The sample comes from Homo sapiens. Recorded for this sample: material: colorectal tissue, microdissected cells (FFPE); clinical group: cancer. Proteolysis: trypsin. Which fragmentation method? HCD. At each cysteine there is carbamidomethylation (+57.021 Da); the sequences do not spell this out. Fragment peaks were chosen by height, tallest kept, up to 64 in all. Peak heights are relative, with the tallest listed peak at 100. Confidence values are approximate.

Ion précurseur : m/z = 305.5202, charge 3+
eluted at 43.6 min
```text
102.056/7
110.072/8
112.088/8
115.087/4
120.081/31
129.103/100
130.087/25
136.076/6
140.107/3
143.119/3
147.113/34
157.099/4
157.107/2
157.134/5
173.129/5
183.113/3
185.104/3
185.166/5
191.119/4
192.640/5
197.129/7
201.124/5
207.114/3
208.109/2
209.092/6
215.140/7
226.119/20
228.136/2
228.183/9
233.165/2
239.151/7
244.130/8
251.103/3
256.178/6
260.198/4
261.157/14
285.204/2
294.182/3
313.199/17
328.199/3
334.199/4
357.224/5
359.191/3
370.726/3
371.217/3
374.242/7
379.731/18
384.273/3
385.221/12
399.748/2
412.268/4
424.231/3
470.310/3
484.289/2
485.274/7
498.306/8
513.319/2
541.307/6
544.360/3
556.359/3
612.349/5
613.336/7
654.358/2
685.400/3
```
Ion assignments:
- y1 +K, 147.113
- y2 +N, 261.157
- y3 +L, 374.242
- y6(2+) +RVE, 379.731
- b2 +GV, 157.099
- b3 +R, 313.199
- b4 +V, 412.268
- b5 +E, 541.307
- y1-NH3, 130.087
- y2-NH3, 244.130
- y4-H2O, 485.274
- y6-H2O(2+), 370.726
- y6-NH3(2+), 371.217
- a2, 129.103
- a3, 285.204
- a4, 384.273
- a5, 513.319
- internal LN, 228.136
- internal VR-CO, 228.183
- internal VR, 256.178
- internal RVE, 385.221
- internal VRVE, 484.289
- internal RVEL, 498.306
- imm. E, 102.056
- imm. R-NH3, 112.088
ID: GVRVELNK, 0.99
Molecular formula: C39H71N13O12 | Matched intensity: 60% | Bond coverage: 6 of 7 | Precursor neutral mass: 913.539 Da